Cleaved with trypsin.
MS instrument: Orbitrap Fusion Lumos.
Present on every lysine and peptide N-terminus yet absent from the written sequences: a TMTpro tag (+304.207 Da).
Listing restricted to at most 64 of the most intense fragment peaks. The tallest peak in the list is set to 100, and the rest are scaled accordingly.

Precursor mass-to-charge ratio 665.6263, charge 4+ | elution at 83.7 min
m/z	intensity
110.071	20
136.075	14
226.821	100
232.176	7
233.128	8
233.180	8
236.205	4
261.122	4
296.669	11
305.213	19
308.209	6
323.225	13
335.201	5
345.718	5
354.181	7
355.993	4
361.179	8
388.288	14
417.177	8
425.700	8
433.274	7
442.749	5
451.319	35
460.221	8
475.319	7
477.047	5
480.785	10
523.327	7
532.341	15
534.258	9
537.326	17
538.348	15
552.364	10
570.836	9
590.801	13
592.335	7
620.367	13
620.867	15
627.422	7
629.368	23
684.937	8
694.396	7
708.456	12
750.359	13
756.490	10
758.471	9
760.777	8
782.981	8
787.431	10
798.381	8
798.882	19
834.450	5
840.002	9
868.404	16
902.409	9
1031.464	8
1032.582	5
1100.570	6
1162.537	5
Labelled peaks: {"y1": 451.32, "y2": 538.35, "y4": 708.46, "y6(2+)": 627.42, "y7(2+)": 684.94, "y8(2+)": 758.47, "b5": 868.40, "b6": 1031.46, "immonium Y": 136.08, "cleaved tag": 305.21}
Assignment: AEM(ox)SEYLFDKLGLSK
Confidence: 99%
Calculated monoisotopic mass: 2658.4760 Da | Precursor error: +0.0 ppm | Observed mass: 2658.476 Da | Order taken from the database: A1-E5, K10-L11, G12-L13